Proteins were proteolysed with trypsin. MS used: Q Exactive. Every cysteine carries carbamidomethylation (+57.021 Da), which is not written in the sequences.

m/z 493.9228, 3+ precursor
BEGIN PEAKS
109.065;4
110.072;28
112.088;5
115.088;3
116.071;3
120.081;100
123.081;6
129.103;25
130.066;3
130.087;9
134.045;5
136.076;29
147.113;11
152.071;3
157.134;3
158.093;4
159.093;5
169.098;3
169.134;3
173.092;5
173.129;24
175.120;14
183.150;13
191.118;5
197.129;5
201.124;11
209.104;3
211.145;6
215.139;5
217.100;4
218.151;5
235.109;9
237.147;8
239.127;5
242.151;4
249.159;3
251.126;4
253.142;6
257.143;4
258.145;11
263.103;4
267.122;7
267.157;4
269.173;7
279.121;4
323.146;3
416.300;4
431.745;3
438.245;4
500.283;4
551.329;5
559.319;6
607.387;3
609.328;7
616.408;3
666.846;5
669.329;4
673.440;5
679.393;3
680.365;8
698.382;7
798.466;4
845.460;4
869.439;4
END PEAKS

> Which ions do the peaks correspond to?
175.120: y1 +R
559.319: y5
431.745: y7++ +FR
500.283: y8++ +H
609.328: y10++ +FA
666.846: y11++ +D
263.103: b2 +FD
158.093: y1-NH3
698.382: y6-NH3
845.460: y7-NH3
235.109: a2
110.072: H immonium
112.088: R-NH3 immonium
120.081: F immonium

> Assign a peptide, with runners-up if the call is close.
  FDFAHFRPLSSR: 0.99

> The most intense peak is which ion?
m/z 120.081 represents F immonium, namely the immonium ion of phenylalanine.

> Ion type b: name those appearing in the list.
b2.

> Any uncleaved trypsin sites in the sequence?
No, none.